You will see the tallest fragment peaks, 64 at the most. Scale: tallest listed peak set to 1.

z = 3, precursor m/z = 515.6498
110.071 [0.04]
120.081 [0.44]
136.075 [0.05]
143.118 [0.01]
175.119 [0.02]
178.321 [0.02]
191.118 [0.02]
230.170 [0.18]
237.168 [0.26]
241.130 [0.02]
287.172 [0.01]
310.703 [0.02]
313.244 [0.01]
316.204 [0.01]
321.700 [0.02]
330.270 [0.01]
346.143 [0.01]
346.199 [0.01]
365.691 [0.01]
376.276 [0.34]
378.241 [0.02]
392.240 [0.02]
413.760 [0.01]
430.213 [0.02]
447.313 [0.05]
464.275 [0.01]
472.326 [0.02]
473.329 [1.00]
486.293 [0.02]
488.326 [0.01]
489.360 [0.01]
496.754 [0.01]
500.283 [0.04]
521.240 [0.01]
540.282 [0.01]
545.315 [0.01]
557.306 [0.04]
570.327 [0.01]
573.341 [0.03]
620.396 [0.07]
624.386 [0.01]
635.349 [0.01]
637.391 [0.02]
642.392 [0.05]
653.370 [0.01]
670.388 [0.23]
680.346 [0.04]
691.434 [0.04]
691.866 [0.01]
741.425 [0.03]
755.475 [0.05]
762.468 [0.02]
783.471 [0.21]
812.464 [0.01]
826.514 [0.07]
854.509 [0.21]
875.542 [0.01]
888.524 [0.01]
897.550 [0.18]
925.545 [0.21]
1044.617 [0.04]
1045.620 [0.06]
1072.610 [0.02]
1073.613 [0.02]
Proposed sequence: TRIEGLLAAFPK[TMT6plex] [99%]
Theoretical neutral mass: 1543.9289 Da; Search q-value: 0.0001; Organism: Homo sapiens; Stretches of unproven order: T1-E4
Fragment assignments:
ion	m/z
y2	473.329
F immonium	120.081
y1	376.276
y2 2+	237.168
b6	670.388
b8	854.509
b9	925.545
b7	783.471
a9	897.550
tag ion	230.170
y3	620.396
a8	826.514
a7	755.475
a6	642.392
a10	1044.617
b4	500.283
b5	557.306
y4	691.434
b10 13C	1073.613
b10	1072.610
b7 2+	392.240
y5	762.468
b2-NH3	241.130
y3 2+	310.703
b5-NH3	540.282

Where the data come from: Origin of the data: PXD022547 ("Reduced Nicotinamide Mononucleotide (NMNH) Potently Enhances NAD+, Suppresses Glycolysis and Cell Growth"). The sample comes from Homo sapiens. Proteins were proteolysed with trypsin. MS instrument: Orbitrap Fusion Lumos | fragmentation: HCD.